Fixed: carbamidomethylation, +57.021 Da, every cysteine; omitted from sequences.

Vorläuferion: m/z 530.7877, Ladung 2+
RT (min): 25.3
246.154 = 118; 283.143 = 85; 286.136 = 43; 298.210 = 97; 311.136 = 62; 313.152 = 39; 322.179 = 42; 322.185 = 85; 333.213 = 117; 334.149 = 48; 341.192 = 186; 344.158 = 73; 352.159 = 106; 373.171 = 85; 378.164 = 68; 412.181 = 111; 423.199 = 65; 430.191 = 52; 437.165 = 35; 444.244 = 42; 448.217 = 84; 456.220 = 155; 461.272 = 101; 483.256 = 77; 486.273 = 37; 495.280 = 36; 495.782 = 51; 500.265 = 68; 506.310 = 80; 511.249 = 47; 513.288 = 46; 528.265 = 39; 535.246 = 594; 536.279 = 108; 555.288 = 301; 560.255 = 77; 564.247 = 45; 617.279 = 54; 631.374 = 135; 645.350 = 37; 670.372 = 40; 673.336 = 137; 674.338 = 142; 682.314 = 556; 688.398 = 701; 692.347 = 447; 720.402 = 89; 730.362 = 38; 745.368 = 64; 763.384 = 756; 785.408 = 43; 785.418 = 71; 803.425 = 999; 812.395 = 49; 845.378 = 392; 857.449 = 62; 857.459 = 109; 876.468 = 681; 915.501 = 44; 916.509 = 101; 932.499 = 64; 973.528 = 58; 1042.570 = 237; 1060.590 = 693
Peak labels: 333.213 [y3 +SVK], 461.272 [y4 +Q], 631.374 [y6 +VA], 688.398 [y7 +G], 803.425 [y8 +D], 916.509 [y9 +L], 973.528 [y10 +G], 373.171 [b4], 430.191 [b5 +G], 444.244 [y4-NH3], 785.418 [y8-H2O], 412.181 [b5-H2O], 511.249 [b6-H2O]
Best candidate: SGLDGVAQSVK
Match confidence: 99%
Modifications: none; Molecular formula: C44H77N13O17; Error: +4.5 ppm; Explained intensity: 25%; Bonds covered: 7 of 10; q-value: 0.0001; Protein match: DUF1285 domain-containing protein (CCNA_00411, A0A0H3C596); Location: 8-18; Taxon: Caulobacter vibrioides; Measured neutral mass: 1059.561 Da
Probable second peptide in the scan: DVYFSSDAR, 2+, precursor 530.24. Ions: 246.154 [y2], 378.164 [b3], 448.217 [y4], 535.246 [y5], 682.314 [y6], 845.378 [y7]

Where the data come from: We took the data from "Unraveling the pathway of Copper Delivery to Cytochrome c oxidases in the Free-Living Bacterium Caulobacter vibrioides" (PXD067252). Material from Caulobacter vibrioides NA1000 was analysed. Recorded for this sample: strain: NA1000; material: whole cells. Digestion of the proteins employed trypsin. Which instrument? timsTOF Pro.